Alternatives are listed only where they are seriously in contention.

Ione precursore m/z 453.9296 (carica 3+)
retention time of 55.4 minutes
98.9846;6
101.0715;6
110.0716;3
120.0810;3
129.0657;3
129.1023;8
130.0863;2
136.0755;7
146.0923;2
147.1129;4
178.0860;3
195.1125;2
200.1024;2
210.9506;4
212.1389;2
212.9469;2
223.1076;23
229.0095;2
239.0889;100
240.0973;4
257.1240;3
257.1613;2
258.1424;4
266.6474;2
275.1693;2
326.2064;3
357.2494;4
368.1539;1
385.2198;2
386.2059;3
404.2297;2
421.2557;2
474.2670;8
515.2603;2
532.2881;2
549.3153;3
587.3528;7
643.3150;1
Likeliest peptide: KFQQQILAQQK
Probability correct: 99%
Runners-up: none close
Modifications: none | Elemental formula: C61H102N18O17 | Mass error: -0.0 ppm | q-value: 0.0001 | Taxon: Homo sapiens | Precursor neutral mass: 1358.767 Da
Fragment matches: y(1) = 147.1129; y(2) = 275.1693; y(4) = 474.2670; y(5) = 587.3528; b(3) = 404.2297; b(4) = 532.2881; b(4)^2 = 266.6474; y(1)-H2O = 129.1023; y(1)-NH3 = 130.0863; y(2)-H2O = 257.1613; y(2)-NH3 = 258.1424; y(3)-H2O = 385.2198; y(3)-NH3 = 386.2059; b(4)-NH3 = 515.2603; b(5)-NH3 = 643.3150; Imm-Q = 101.0715; Imm-F = 120.0810

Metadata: The sample under study is from Homo sapiens. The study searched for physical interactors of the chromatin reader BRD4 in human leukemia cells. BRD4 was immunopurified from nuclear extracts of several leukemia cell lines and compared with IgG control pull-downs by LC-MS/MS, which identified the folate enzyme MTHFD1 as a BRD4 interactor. Recorded for this sample: strain: MV4-11; material: nuclear extract of leukemia cells; treatment: anti-BRD4 pull-down; extract: BRD4 immunopurification, on-bead digest. Digestion protease: trypsin. Spectra from Q Exactive, fragmentation method HCD.